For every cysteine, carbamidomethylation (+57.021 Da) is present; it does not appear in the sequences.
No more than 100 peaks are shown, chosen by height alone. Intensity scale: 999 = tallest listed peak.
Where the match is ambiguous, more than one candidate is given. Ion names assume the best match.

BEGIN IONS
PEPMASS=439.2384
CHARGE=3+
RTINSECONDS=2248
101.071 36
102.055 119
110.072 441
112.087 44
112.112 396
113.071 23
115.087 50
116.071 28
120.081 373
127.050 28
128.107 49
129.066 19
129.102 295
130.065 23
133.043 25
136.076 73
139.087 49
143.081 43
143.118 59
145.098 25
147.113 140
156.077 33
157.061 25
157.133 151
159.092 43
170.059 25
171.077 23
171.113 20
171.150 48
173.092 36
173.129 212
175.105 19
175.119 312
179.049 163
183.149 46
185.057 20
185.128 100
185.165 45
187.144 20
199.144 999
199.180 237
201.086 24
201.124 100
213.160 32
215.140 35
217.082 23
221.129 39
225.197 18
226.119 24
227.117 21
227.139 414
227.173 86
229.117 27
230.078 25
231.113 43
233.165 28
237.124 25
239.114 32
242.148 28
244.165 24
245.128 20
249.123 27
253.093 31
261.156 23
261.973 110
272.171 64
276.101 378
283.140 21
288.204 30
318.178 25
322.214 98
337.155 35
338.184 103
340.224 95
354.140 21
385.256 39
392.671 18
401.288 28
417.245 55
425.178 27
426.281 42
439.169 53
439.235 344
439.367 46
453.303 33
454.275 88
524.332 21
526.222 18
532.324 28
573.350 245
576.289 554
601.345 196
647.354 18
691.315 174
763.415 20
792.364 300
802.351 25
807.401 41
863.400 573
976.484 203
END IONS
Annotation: 175.119: y1 +R, 338.184: y2 +Y, 576.289: y4 +HT, 691.315: y5 +D, 792.364: y6 +T, 863.400: y7 +A, 976.484: y8 +I, 227.139: b2 +(+26.02)-LS, 340.224: b3 +I, 453.303: b4 +I, 337.155: y5-H2O^2+, 322.214: b3-H2O, 112.112: a1, 199.144: a2, 439.235: precursor^3+, 145.098: int(AT-CO), 157.133: int(IA-CO), 173.092: int(AT), 173.129: int(SI-CO), 185.128: int(IA), 199.180: int(II-CO), 201.124: int(SI), 217.082: int(TD), 227.173: int(II), 239.114: int(HT), 253.093: int(DH), 354.140: int(TDH), 425.178: int(ATDH), 110.072: H immonium, 112.087: R-NH3 immonium, 136.076: Y immonium
Matches:
- (+26.02)-LSIIATDHTYR [65%]
- another sequence or form [35%]
Precursor neutral mass: 1314.693 Da

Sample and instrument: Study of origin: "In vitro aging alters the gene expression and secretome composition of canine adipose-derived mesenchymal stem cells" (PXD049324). This sample is of Canis lupus familiaris origin. The sample: strain: adipose-derived mesenchymal stem cells; material: secretome (conditioned culture medium); health: healthy donor; medium: serum-free DMEM low glucose, 48 h; extract: TCA/deoxycholate protein precipitation, trypsin digest. Digested with trypsin. Instrument: Q Exactive Plus.